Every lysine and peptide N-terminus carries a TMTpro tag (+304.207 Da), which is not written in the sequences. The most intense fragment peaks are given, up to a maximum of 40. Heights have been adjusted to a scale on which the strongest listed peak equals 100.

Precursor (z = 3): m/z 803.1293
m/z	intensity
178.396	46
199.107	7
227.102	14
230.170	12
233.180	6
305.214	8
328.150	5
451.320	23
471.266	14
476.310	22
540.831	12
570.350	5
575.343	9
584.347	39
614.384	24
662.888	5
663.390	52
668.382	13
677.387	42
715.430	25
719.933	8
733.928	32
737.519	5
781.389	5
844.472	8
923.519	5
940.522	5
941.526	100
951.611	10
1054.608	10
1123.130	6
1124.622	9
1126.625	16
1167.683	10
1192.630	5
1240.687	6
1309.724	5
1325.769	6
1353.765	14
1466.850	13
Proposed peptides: {"KVDESWLPETYK": 0.99}
Modifications: only the fixed ones | Error: +1.8 ppm | Share of listed intensity explained: 72% | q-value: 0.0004 | Protein's organism: Saccharomyces cerevisiae
Identified fragments: 199.107 int. PE-CO; 227.102 int. PE; 305.214 tag ion; 328.150 int. PET; 451.320 y1; 471.266 y5^2; 476.310 b3^2; 540.831 b4^2; 575.343 b5-H2O^2; 584.347 b5^2; 614.384 y2; 668.382 b6-H2O^2; 677.387 b6^2; 715.430 y3; 733.928 b7^2; 737.519 b1; 844.472 y4; 923.519 y5-H2O; 941.526 y5; 951.611 b3; 1054.608 y6; 1167.683 b5; 1240.687 y7; 1325.769 a6; 1353.765 b6; 1466.850 b7

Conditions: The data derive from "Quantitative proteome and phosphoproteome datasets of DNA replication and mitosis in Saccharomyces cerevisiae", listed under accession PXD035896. Species: Saccharomyces cerevisiae. Recorded for this sample: strain: W303; material: cells; genotype: wild type; medium: YEPD (yeast extract, peptone, glucose); method: TMT isobaric labelling. The enzyme used for digestion was trypsin. Fragmented by HCD.